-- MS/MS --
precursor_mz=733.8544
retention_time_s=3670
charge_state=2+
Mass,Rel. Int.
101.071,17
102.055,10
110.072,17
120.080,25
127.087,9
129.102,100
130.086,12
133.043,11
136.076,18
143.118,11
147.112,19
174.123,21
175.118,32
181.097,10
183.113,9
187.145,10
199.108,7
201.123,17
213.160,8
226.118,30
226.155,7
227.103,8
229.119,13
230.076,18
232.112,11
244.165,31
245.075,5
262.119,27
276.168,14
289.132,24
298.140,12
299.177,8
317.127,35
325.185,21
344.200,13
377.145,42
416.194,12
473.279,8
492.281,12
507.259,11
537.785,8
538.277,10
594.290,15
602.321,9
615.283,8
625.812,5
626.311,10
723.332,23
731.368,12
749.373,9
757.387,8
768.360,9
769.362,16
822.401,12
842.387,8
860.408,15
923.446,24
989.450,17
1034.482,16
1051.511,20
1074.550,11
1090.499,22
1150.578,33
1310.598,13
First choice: [Carbamidomethyl]-VC[Carbamidomethyl]VQTVESGAMTK (probable, 85%)
Chemical formula: C59H103N17O22S2 | Species: Mus musculus | Precursor neutral mass: 1465.694 Da | Order not fixed by the main ion series: G9-T12
Fragment ions:
mz,ion
101.071,imm(Q)
102.055,imm(E)
129.102,a1
130.086,y1-NH3
133.043,imm(C(cam))
147.112,y1
289.132,a2
317.127,b2
416.194,b3
507.259,y5
594.290,y6
723.332,y7
822.401,y8
923.446,y9
1034.482,y10-NH3
1051.511,y10
1150.578,y11
1310.598,y12

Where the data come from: The sample was sourced from Mus musculus. Experimental condition: genotype: wild type. Protease: trypsin. For these measurements the instrument was Q Exactive Plus and fragmentation was done by HCD.